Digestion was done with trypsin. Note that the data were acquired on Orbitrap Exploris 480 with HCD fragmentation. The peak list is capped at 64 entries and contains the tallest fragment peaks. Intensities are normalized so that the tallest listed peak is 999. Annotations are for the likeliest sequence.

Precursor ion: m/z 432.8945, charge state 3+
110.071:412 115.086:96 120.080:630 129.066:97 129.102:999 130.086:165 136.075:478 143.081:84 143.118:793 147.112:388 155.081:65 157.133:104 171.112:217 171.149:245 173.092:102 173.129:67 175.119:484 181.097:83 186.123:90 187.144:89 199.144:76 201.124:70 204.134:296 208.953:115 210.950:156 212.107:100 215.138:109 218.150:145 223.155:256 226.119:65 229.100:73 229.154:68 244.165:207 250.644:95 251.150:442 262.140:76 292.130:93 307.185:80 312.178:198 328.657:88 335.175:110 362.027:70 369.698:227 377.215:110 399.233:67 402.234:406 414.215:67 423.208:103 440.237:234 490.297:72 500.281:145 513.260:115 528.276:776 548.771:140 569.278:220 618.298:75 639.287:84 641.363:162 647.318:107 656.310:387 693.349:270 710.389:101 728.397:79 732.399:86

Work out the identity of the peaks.
175.12 [y1], 312.18 [y2], 440.24 [y3], 569.28 [y4], 656.31 [y5], 328.66 [y5(2+)], 399.23 [b3], 528.28 [b4], 641.36 [b5], 728.40 [b6], 423.21 [y3-NH3], 212.11 [y3-NH3(2+)], 639.29 [y5-NH3], 710.39 [b6-H2O], 500.28 [a4], 110.07 [imm. H]

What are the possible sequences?
LREEISEQHR
Confidence in the match: 0.99

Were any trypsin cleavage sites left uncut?
The count is 1, after R2.

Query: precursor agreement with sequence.
Using the theoretical m/z of 432.8933, one obtains an error of +2.7 ppm.

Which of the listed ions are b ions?
b3, b4, b5 and b6.

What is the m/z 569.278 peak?
m/z 569.278 = y4; the last 4 residues (EQHR), charge 1+.